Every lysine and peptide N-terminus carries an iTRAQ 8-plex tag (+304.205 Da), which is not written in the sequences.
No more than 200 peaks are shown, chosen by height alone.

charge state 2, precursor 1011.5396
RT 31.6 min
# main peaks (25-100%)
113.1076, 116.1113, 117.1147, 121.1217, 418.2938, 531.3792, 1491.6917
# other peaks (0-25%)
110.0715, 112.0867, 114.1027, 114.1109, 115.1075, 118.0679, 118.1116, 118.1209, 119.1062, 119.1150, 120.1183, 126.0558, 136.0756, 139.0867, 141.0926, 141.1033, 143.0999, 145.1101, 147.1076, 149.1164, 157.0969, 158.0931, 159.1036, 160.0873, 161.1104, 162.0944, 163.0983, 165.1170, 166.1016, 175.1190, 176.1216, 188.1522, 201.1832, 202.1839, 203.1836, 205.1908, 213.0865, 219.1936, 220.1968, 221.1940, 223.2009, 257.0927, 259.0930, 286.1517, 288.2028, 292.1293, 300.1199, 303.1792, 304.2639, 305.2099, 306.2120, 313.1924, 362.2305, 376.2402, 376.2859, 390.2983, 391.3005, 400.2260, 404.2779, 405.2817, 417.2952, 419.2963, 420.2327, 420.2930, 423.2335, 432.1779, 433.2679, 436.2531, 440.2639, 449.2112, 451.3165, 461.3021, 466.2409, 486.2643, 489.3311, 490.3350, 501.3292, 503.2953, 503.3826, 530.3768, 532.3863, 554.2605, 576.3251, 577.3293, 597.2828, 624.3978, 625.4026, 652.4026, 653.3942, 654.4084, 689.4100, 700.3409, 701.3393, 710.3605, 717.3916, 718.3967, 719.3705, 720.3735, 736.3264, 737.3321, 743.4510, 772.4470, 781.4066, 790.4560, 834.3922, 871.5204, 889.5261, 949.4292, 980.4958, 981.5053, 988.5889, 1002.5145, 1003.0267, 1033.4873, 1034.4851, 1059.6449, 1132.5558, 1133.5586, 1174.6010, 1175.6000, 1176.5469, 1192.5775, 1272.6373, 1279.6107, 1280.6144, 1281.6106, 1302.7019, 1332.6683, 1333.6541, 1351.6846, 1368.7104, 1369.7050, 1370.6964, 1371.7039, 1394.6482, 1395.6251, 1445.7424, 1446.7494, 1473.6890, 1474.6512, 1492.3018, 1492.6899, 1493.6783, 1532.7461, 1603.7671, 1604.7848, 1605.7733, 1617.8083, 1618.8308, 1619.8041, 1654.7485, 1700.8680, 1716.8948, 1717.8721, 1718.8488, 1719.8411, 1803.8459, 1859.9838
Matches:
#1 LIPDSPDAQALMYQR: highly likely
Modifications: only the fixed ones
Formula: C82[13C]7H144N23[15N]O27S
Intensity explained: 61%
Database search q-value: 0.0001
Measured neutral mass: 2021.065 Da
Residues whose order the peaks leave open: P6-D7, A8-Q9
Labelled peaks: 175.1190 y1, 303.1792 y2, 466.2409 y3, 597.2828 y4, 710.3605 y5, 781.4066 y6, 980.4958 y8, 1192.5775 y10, 1279.6107 y11, 1394.6482 y12, 1491.6917 y13, 1604.7848 y14, 418.2938 b1, 531.3792 b2, 743.4510 b4, 158.0931 y1-17, 286.1517 y2-17, 449.2112 y3-17, 1473.6890 y13-18, 1474.6512 y13-17, 737.3321 y13-18^2+, 390.2983 a1, 503.3826 a2, 1002.5145 precursor-18^2+, 213.0865 int PD, 292.1293 int YQ, 300.1199 int PDS, 112.0867 immonium R-17, 136.0756 immonium Y, 305.2099 whole tag, 113.1076 reporter ion, 114.1027 reporter ion, 114.1109 reporter ion, 115.1075 reporter ion, 116.1113 reporter ion, 117.1147 reporter ion, 118.1116 reporter ion, 118.1209 reporter ion, 119.1062 reporter ion, 119.1150 reporter ion, 120.1183 reporter ion, 121.1217 reporter ion, 176.1216 y1 isotope, 306.2120 whole tag isotope, 391.3005 a1 isotope, 419.2963 b1 isotope, 532.3863 b2 isotope, 981.5053 y8 isotope, 1280.6144 y11 isotope, 1281.6106 y11 2nd isotope, 1492.6899 y13 isotope

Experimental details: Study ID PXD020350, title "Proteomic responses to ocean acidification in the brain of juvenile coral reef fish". Sample: Acanthochromis polyacanthus. Protein digestion was performed with trypsin. Measured on Q Exactive HF.